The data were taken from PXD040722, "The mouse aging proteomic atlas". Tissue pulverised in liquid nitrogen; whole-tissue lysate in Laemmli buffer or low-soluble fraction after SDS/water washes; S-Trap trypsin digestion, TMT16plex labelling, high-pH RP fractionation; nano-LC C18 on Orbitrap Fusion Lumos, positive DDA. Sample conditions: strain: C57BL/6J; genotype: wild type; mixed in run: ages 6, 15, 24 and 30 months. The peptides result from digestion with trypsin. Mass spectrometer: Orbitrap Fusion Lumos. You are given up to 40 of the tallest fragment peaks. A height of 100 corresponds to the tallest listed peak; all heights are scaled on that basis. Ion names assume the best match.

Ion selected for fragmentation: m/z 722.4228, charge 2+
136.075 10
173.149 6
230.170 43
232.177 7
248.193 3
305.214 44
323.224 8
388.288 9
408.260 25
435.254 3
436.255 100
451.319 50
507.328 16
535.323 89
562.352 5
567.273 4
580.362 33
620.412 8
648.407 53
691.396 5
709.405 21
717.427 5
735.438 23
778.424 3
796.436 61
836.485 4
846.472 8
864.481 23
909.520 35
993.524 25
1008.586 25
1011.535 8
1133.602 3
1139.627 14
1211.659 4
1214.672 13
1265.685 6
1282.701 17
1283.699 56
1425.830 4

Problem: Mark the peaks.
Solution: 451.32 [y1 +K[TMTpro]], 580.36 [y2 +E], 709.41 [y3 +E], 796.44 [y4 +S], 909.52 [y5 +I], 1008.59 [y6 +V], 436.26 [b1 +[TMTpro]-M], 535.32 [b2 +V], 648.41 [b3 +I], 735.44 [b4 +S], 864.48 [b5 +E], 993.52 [b6 +E], 562.35 [y2-H2O], 691.40 [y3-H2O], 778.42 [y4-H2O], 717.43 [b4-H2O], 846.47 [b5-H2O], 408.26 [a1], 507.33 [a2], 620.41 [a3], 836.49 [a5], 305.21 [cleaved tag]

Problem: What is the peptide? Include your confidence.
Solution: [TMTpro]-MVISEEK[TMTpro], 99%

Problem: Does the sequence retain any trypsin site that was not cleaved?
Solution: Missed cleavages: none.

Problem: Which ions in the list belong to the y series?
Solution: y1, y2, y3, y4, y5 and y6.